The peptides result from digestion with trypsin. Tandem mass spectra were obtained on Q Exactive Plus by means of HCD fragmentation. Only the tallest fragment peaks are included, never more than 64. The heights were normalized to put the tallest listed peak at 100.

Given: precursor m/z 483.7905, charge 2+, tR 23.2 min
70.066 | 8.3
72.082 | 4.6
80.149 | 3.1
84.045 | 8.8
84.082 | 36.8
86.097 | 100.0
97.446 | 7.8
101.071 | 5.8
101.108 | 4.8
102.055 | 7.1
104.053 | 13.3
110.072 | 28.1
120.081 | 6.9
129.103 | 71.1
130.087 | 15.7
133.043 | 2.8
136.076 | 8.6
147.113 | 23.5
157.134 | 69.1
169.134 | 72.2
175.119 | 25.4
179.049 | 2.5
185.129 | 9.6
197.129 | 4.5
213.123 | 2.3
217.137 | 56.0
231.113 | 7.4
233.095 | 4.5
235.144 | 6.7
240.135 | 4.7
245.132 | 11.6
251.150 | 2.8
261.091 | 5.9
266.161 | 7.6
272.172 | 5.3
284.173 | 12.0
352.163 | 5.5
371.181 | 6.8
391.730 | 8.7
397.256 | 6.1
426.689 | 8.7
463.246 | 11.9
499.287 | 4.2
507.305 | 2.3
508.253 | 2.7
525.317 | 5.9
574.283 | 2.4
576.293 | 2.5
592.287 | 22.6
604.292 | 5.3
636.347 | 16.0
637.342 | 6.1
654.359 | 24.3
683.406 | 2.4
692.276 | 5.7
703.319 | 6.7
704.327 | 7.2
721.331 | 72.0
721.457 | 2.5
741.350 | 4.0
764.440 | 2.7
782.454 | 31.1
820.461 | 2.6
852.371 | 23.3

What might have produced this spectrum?
AIKEQLHK, probability 99%

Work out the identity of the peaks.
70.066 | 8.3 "?"
72.082 | 4.6 "?"
80.149 | 3.1 "?"
84.045 | 8.8 "imm. E-H2O"
84.082 | 36.8 "imm. K-NH3"
86.097 | 100.0 "imm. L/I"
97.446 | 7.8 "?"
101.071 | 5.8 "imm. Q"
101.108 | 4.8 "imm. K"
102.055 | 7.1 "imm. E"
104.053 | 13.3 "?"
110.072 | 28.1 "imm. H"
120.081 | 6.9 "?"
129.103 | 71.1 "y1-H2O"
130.087 | 15.7 "y1-NH3"
133.043 | 2.8 "?"
136.076 | 8.6 "?"
147.113 | 23.5 "y1"
157.134 | 69.1 "a2"
169.134 | 72.2 "?"
175.119 | 25.4 "?"
179.049 | 2.5 "?"
185.129 | 9.6 "b2"
197.129 | 4.5 "?"
213.123 | 2.3 "b4-NH3^2"
217.137 | 56.0 "?"
231.113 | 7.4 "?"
233.095 | 4.5 "?"
235.144 | 6.7 "?"
240.135 | 4.7 "?"
245.132 | 11.6 "?"
251.150 | 2.8 "?"
261.091 | 5.9 "?"
266.161 | 7.6 "y2-H2O"
272.172 | 5.3 "?"
284.173 | 12.0 "y2"
352.163 | 5.5 "?"
371.181 | 6.8 "?"
391.730 | 8.7 "y6^2"
397.256 | 6.1 "y3"
426.689 | 8.7 "?"
463.246 | 11.9 "?"
499.287 | 4.2 "int IKEQ"
507.305 | 2.3 "y4-H2O"
508.253 | 2.7 "int EQLH"
525.317 | 5.9 "y4"
574.283 | 2.4 "?"
576.293 | 2.5 "?"
592.287 | 22.6 "?"
604.292 | 5.3 "?"
636.347 | 16.0 "y5-H2O"
637.342 | 6.1 "?"
654.359 | 24.3 "y5"
683.406 | 2.4 "b6"
692.276 | 5.7 "?"
703.319 | 6.7 "?"
704.327 | 7.2 "?"
721.331 | 72.0 "?"
721.457 | 2.5 "?"
741.350 | 4.0 "?"
764.440 | 2.7 "y6-H2O"
782.454 | 31.1 "y6"
820.461 | 2.6 "b7"
852.371 | 23.3 "?"

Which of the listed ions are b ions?
b2, b6 and b7.

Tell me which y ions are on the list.
y1, y2, y3, y4, y5 and y6.

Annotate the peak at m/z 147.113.
The ion observed at m/z 147.113 is y1. It represents the last residue (K), charge 1+.

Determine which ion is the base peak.
m/z 86.097 = imm. L/I; the immonium ion of leucine or isoleucine.